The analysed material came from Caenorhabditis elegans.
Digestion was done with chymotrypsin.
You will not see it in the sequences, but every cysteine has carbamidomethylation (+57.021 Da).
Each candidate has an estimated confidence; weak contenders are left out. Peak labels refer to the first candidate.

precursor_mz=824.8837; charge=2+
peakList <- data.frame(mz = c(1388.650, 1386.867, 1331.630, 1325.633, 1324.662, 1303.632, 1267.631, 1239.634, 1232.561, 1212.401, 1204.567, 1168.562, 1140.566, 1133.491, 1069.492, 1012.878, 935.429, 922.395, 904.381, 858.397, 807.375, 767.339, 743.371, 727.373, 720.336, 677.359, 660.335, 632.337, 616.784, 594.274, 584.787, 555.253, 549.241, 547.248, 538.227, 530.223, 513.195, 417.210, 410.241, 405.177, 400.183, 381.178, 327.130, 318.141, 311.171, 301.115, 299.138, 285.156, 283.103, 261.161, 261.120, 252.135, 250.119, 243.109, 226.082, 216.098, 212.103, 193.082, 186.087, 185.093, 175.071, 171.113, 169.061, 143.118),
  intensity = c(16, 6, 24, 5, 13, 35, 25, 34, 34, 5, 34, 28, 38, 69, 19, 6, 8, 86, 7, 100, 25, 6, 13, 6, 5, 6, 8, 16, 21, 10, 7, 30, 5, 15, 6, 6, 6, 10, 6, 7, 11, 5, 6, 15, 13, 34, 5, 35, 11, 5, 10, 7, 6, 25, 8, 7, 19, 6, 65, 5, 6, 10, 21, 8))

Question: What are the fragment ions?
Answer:
ion	m/z
y2 +QN	261.120
y3 +G	318.141
y4 +V	417.210
y7 +PNV	727.373
b5	547.248
b6 +I	660.335
b7 +M[+15.9949]	807.375
b8 +D	922.395
b10 +PN	1133.491
b11 +V	1232.561
b11(2+)	616.784
b12 +V	1331.630
b13 +G	1388.650
y2-H2O	243.109
y3-NH3	301.115
y4-NH3	400.183
b5-NH3	530.223
b7-CH4SO	743.371
b8-CH4SO	858.397
b8-H2O	904.381
b10-CH4SO	1069.492
b11-CH4SO	1168.562
b12-CH4SO	1267.631
a2	175.071
a6	632.337
a11	1204.567
a12	1303.632
VGQ internal	285.156
PNV internal	311.171
DPN internal	327.130
PNVV internal	410.241

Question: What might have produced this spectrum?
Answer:
1) DSTSRIM[+15.9949]DPNVVGQN [high]

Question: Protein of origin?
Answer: ATP synthase subunit beta, mitochondrial (atp-2, P46561), residues 411 to 425.

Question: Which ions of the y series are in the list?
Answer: y2, y3, y4 and y7.

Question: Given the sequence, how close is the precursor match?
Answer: Theoretical m/z 824.8834; mass error +0.4 ppm.

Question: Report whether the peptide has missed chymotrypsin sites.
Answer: Zero missed sites.